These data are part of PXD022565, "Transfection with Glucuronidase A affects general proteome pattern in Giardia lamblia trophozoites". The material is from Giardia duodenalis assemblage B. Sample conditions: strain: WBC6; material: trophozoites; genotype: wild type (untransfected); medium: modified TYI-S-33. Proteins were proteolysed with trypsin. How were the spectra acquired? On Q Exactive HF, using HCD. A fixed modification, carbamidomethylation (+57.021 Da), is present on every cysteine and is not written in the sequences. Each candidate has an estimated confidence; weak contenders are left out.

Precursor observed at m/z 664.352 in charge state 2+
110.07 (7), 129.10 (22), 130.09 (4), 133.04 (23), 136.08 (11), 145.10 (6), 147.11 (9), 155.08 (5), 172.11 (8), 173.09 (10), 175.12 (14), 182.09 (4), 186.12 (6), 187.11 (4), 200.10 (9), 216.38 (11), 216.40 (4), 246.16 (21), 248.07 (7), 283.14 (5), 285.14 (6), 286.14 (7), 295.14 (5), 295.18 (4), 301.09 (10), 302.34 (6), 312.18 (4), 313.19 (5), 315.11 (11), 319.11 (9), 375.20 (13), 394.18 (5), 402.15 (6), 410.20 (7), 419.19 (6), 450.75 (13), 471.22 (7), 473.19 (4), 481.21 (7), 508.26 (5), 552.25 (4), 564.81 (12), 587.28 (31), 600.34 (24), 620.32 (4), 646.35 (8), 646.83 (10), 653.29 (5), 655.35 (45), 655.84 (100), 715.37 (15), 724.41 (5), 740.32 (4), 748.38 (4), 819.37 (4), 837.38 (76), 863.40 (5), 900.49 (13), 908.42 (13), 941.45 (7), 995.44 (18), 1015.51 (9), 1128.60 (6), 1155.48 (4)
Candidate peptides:
1) QALDGKKPDEAR: 99%
Matched intensity: 46%
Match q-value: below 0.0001
Measured neutral mass: 1326.689 Da
Order not shown by the fragments: Q1-A2, G5-K6, P8-D9
Peaks accounted for: y1 = 175.12, y2 = 246.16, y3 = 375.20, y5 = 587.28, y6 = 715.37, y8 = 900.49, y8^2 = 450.75, y9 = 1015.51, y9^2 = 508.26, y10 = 1128.60, y10^2 = 564.81, b2 = 200.10, b3 = 313.19, b2-H2O = 182.09, b3-H2O = 295.18, b4-H2O = 410.20, a2 = 172.11, precursor-H2O^2 = 655.35, precursor-NH3^2 = 655.84, int(GK) = 186.12, int(LDG) = 286.14